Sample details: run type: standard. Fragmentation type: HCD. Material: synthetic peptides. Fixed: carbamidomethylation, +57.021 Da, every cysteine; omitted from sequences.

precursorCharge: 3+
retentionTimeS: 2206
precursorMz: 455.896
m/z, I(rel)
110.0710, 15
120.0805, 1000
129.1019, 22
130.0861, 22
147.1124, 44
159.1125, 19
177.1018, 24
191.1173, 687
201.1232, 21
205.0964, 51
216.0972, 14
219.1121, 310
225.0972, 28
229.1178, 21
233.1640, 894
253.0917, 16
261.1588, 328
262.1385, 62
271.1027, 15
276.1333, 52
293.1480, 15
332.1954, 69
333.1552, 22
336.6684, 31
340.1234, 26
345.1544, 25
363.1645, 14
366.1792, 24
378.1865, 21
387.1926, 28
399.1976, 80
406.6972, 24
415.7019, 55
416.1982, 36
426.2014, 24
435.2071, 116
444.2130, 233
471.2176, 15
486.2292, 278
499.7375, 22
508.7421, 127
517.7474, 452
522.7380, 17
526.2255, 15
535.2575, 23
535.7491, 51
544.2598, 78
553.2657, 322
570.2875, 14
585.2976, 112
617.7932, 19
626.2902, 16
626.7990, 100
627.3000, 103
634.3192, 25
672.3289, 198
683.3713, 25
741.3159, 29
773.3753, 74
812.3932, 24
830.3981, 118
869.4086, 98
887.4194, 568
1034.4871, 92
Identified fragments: 147.1124 y1 +K, 262.1385 y2 +D, 399.1976 y3 +H, 486.2292 y4 +S, 585.2976 y5 +V, 672.3289 y6 +S, 336.6684 y6^2+, 773.3753 y7 +T, 387.1926 y7^2+, 830.3981 y8 +G, 415.7019 y8^2+, 887.4194 y9 +G, 444.2130 y9^2+, 1034.4871 y10 +F, 517.7474 y10^2+, 553.2657 y11^2+ +A, 626.7990 y12^2+ +F, 261.1588 b2 +LF, 332.1954 b3 +A, 129.1019 y1-H2O, 130.0861 y1-NH3, 378.1865 y7-H2O^2+, 812.3932 y8-H2O, 406.6972 y8-H2O^2+, 869.4086 y9-H2O, 435.2071 y9-H2O^2+, 508.7421 y10-H2O^2+, 544.2598 y11-H2O^2+, 617.7932 y12-H2O^2+, 233.1640 a2, 177.1018 FG-CO internal, 191.1173 FA-CO internal, 205.0964 FG internal, 216.0972 GGT internal, 219.1121 FA internal, 225.0972 SH internal, 253.0917 HD internal, 276.1333 AFG internal, 333.1552 AFGG internal, 340.1234 SHD internal, 363.1645 FGGT internal, 366.1792 FAF internal, 110.0710 imm. H, 120.0805 imm. F, 627.3000 y12^2+ isotope
Top hit: LFAFGGTSVSHDK
Confidence: secure
Mods: none | Elemental formula: C62H92N16O19 | Theoretical neutral mass: 1364.6725 Da | Matched intensity: 94% | Bonds covered: 12 of 12 | Neutral mass: 1364.666 Da | Order taken from the database: none